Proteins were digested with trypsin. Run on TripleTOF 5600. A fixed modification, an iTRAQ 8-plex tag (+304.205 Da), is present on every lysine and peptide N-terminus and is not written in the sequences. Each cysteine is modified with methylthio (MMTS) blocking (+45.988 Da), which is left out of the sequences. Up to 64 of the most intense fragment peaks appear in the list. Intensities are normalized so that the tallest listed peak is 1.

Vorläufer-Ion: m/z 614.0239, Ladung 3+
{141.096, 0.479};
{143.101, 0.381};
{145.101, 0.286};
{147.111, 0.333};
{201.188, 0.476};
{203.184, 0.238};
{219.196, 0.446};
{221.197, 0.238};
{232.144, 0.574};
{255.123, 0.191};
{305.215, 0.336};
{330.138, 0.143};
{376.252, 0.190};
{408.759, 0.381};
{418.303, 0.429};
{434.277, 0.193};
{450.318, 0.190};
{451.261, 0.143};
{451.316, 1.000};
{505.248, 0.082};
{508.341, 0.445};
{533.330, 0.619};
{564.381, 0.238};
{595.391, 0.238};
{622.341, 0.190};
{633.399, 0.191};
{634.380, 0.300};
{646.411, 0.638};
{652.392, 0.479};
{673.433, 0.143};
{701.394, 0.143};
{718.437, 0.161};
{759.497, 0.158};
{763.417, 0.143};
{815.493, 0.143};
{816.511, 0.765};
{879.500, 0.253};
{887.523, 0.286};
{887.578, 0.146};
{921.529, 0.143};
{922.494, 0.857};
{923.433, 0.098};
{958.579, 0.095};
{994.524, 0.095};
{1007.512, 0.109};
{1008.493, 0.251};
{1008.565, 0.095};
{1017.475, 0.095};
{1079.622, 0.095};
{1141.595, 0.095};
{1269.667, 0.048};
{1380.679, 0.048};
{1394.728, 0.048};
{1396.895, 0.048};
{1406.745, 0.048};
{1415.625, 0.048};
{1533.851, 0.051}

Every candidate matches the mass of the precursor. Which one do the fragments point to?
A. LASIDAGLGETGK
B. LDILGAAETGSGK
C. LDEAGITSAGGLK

Option B, LDILGAAETGSGK. Matched b and y ion counts: 3 for A, 9 for B and 3 for C.

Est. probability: 99%
Ion assignments: 451.316 [y(1)]; 816.511 [b(5)]; 646.411 [b(3)]; 533.330 [b(2)]; 652.392 [y(4)]; 508.341 [y(2)]; 418.303 [b(1)]; 305.215 [intact tag]; 634.380 [y(4)-H2O]; 759.497 [b(4)]; 1007.512 [y(8)-NH3]; 958.579 [b(7)]